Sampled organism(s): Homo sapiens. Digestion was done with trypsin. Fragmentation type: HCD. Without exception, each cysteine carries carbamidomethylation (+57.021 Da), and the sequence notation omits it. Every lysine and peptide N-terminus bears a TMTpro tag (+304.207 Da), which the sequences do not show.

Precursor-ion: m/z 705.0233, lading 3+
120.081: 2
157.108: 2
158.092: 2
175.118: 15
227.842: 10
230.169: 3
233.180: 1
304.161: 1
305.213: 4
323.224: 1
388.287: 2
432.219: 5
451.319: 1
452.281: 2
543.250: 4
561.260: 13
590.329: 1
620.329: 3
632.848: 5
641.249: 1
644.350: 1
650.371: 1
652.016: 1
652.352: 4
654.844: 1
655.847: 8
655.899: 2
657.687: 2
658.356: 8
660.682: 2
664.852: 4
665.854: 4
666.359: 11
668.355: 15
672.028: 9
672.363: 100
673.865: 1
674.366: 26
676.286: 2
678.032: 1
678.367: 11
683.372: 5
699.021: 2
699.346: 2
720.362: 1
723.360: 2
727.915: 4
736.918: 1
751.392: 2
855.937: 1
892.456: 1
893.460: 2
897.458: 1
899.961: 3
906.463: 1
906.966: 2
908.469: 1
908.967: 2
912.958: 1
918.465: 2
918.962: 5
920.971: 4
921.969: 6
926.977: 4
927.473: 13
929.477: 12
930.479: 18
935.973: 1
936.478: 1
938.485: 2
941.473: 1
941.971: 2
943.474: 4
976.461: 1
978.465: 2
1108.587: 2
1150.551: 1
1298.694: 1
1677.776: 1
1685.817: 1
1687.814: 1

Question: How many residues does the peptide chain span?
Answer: Peptide length = 11 residues.

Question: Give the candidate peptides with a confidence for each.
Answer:
- FTDT[Phospho]RKDEQER (0.98)

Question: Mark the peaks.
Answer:
- y1 +R, 175.118
- y2 +E, 304.161
- y3 +Q, 432.219
- y4 +E, 561.260
- y5 +D, 676.286
- y6 +K, 1108.587
- y7++ +R, 632.848
- y8++ +T[Phospho], 723.360
- b1 +F, 452.281
- b3 +TD, 668.355
- y1-H2O, 157.108
- y1-NH3, 158.092
- y4-H2O, 543.250
- y8-H3PO4++, 674.366
- b4-H3PO4, 751.392
- b7-H3PO4++, 727.915
- precursor-H3PO4+++, 672.363
- precursor-H2O+++, 699.021
- precursor-NH3+++, 699.346
- immonium F, 120.081
- cleaved tag, 305.213

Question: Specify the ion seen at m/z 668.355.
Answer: m/z: 668.355 | Ion: b3 | Description: the first 3 residues (FTD), charge 1+

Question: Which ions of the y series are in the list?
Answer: y1, y2, y3, y4, y5, y6, y7 and y8.

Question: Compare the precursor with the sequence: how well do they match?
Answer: The expected m/z is 705.0239, making the error -0.8 ppm.